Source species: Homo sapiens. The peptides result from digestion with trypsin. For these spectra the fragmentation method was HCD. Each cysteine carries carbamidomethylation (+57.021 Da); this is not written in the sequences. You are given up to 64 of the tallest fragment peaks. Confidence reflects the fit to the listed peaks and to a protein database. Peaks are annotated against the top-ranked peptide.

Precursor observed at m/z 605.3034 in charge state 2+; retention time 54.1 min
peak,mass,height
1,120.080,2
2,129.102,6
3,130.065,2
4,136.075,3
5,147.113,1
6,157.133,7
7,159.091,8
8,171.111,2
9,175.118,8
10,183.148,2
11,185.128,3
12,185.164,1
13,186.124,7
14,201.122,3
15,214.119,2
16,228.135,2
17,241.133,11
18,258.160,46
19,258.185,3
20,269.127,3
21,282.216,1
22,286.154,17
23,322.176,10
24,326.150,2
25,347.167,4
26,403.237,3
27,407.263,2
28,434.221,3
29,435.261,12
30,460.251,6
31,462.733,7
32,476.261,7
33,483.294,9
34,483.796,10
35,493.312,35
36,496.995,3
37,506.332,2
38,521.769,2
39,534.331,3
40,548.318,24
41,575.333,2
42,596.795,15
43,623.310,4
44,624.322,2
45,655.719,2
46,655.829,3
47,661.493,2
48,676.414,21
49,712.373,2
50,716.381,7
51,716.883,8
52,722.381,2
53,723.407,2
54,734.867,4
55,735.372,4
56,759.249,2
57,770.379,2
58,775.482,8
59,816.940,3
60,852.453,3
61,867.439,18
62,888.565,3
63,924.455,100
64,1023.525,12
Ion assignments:
175.12,y1 +R
347.17,y3 +GD
460.25,y4 +I
623.31,y5 +Y
770.38,y6 +F
867.44,y7 +P
434.22,y7++
924.46,y8 +G
462.73,y8++
1023.53,y9 +V
286.15,b2 +WV
258.16,a2
596.80,precursor-NH3++
171.11,internal-IG
120.08,immonium F
136.08,immonium Y
159.09,immonium W
Plausible peptides: {"WVGPFYIGDR": "near certain, 99%"}
Calculated monoisotopic mass: 1208.5978 Da | Error: -4.6 ppm | Bonds covered: 8 of 9 | Species: Homo sapiens